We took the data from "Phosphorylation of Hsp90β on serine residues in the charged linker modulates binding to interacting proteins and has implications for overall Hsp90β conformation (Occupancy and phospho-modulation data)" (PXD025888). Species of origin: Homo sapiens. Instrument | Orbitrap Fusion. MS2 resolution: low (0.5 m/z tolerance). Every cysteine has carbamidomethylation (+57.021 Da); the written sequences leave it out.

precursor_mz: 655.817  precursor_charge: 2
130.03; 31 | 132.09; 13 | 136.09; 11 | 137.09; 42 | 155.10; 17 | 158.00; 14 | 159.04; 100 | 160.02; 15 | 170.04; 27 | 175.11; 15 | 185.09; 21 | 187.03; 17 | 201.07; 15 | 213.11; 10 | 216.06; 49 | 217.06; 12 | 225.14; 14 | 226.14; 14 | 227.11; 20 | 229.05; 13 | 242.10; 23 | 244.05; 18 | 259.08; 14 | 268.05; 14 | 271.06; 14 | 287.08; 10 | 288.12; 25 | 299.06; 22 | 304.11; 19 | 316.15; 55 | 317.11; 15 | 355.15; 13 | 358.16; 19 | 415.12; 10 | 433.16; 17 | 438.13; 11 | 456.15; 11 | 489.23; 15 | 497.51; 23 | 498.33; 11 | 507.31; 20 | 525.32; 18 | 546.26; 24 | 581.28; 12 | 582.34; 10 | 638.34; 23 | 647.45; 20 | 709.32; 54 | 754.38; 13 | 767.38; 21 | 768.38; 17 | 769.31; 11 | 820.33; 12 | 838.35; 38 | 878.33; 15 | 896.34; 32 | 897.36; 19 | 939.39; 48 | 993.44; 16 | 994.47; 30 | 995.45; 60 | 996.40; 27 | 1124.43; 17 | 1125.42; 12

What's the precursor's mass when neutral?
Result 1309.619 Da; calc: (m/z − 1.00728) × 2.

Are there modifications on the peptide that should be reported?
Reportable modification: yes; a heavy SILAC label on K7 and a heavy SILAC label on K10.

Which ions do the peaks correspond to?
155.10  y1 +K[Label:13C(6)15N(2)]
242.10  y2 +S
507.31  y4 +K[Label:13C(6)15N(2)]E
638.34  y5 +M
767.38  y6 +E
896.34  y7 +E
995.45  y8 +V
1124.43  y9 +E
316.15  b2 +WE
415.12  b3 +V
137.09  y1-H2O
225.14  y2-NH3
288.12  a2
897.36  y7 isotope
996.40  y8 isotope
1125.42  y9 isotope

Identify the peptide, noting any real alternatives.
{"WEVEEMK[Label:13C(6)15N(2)]ESK[Label:13C(6)15N(2)]": "almost certain"}

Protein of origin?
Calnexin (CANX, P27824), residues 104 to 113.

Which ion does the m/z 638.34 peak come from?
The annotation at m/z 638.34 is y5, which stands for the last 5 residues (MKESK), charge 1+.

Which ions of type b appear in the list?
b2 and b3.